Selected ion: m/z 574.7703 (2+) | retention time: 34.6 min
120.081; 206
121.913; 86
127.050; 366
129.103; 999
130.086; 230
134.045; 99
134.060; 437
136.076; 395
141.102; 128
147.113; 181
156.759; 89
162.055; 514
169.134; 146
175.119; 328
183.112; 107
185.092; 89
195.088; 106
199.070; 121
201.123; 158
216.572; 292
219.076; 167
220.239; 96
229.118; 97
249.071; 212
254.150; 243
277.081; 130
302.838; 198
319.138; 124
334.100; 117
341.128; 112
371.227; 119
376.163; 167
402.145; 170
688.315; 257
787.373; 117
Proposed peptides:
- KLEDSDVIDD	90%
Modified residues: none
Monoisotopic mass: 1147.5245 Da
Explained intensity: 11%
Cleavages seen: 5 of 9
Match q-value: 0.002
Neutral mass: 1147.526 Da
Cleavage: one end was not made by the enzyme
Identified fragments:
- 134.045: y1
- 249.071: y2
- 371.227: b3
- 688.315: b6
- 787.373: b7

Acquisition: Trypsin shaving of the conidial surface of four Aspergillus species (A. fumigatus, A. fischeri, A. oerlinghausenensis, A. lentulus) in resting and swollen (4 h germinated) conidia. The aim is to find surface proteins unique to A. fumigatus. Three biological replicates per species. Trypsin shaving of 1e9 conidia for 5 min at 37 C, filtered, acidified, dried; nanoLC (C18, 90 min gradient) on Q Exactive HF, Top15 DDA, positive mode. Digest: trypsin. Data acquired on Q Exactive HF.